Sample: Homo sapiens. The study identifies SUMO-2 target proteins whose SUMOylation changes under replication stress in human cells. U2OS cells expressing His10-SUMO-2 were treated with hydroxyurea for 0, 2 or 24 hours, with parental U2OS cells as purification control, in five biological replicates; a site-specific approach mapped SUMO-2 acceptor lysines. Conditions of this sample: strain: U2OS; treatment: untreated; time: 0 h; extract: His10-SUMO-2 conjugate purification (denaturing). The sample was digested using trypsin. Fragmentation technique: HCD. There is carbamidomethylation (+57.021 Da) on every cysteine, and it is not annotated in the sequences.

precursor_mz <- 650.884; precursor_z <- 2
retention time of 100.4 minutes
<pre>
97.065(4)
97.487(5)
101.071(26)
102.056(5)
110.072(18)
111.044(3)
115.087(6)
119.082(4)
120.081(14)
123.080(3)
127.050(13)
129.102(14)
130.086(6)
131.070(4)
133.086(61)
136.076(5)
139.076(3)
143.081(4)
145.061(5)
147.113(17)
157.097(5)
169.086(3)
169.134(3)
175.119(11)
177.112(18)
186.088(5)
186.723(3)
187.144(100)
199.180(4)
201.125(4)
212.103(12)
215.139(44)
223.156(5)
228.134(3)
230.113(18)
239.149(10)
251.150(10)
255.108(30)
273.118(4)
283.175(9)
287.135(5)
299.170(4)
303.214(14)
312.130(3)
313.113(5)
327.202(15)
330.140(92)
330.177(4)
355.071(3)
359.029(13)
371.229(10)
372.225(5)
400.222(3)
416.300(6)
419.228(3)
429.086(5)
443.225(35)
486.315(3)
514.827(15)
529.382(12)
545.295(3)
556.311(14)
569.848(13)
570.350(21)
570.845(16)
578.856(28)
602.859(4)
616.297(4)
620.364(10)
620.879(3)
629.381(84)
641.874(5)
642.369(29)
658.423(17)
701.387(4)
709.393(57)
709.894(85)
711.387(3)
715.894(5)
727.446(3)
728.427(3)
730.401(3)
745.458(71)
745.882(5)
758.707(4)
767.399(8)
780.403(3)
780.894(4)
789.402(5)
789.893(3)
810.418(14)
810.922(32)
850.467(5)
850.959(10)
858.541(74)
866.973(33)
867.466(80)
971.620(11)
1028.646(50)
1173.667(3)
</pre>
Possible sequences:
1) [Carbamyl]-TQGLLSEILRK - 99%
Mods: carbamylation on the N-terminus; Elemental formula: C56H101N17O18; Monoisotopic mass: 1299.7510 Da
Peak annotations: 147.113 = y(1), 303.214 = y(2), 416.300 = y(3), 529.382 = y(4), 658.423 = y(5), 745.458 = y(6), 858.541 = y(7), 971.620 = y(8), 486.315 = y(8)^2, 1028.646 = y(9), 514.827 = y(9)^2, 578.856 = y(10)^2, 145.061 = b(1), 273.118 = b(2), 330.140 = b(3), 443.225 = b(4), 556.311 = b(5), 129.102 = y(1)-H2O, 130.086 = y(1)-NH3, 727.446 = y(6)-H2O, 728.427 = y(6)-NH3, 569.848 = y(10)-H2O^2, 255.108 = b(2)-H2O, 312.130 = b(3)-H2O, 313.113 = b(3)-NH3, 867.466 = b(8)-H2O, 641.874 = p-H2O^2, 642.369 = p-NH3^2, 186.088 = internal-QG, 201.125 = internal-LS, 299.170 = internal-QGL, 371.229 = internal-GLLS, 101.071 = imm Q, 102.056 = imm E